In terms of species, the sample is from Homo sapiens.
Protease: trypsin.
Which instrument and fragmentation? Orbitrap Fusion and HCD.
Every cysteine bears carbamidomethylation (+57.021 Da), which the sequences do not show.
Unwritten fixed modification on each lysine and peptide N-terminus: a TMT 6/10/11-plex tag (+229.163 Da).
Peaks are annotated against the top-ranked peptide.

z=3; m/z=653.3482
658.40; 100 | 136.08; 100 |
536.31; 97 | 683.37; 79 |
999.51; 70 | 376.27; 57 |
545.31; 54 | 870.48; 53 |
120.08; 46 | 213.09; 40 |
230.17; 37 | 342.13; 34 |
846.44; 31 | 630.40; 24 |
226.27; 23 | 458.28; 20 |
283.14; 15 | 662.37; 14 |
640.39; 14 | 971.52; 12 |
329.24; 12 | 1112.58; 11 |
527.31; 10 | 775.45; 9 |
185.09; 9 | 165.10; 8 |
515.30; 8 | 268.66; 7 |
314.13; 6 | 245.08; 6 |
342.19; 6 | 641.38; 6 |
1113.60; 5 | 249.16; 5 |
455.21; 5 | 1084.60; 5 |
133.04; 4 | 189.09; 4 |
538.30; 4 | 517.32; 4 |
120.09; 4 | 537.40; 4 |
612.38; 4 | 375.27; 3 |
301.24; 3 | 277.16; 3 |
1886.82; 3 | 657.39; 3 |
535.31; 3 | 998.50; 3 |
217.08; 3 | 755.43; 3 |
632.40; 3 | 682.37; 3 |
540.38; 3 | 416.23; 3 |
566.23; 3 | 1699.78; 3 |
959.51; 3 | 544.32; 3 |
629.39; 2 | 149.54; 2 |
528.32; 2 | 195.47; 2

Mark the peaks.
376.27 -> y1 | 536.31 -> y2 | 268.66 -> y2^2+ | 683.37 -> y3 | 342.19 -> y3^2+ | 846.44 -> y4 | 329.24 -> b1 | 458.28 -> b2 | 545.31 -> b3 | 658.40 -> b4 | 870.48 -> b6 | 999.51 -> b7 | 527.31 -> b3-H2O | 640.39 -> b4-H2O | 301.24 -> a1 | 517.32 -> a3 | 630.40 -> a4 | 971.52 -> a7 | 185.09 -> int. PD-CO | 189.09 -> int. ES-CO | 213.09 -> int. PD | 217.08 -> int. ES | 245.08 -> int. DE | 249.16 -> int. LY-CO | 277.16 -> int. LY | 342.13 -> int. PDE | 455.21 -> int. LPDE | 120.08 -> immonium F | 133.04 -> immonium C(cam) | 136.08 -> immonium Y | 230.17 -> intact tag

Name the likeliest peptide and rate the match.
1) VESLPDELYFCK: near certain, 99%

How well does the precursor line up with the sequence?
That is an error of -2.3 ppm, since the calculated m/z is 653.3497.

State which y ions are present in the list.
y1, y2, y3 and y4.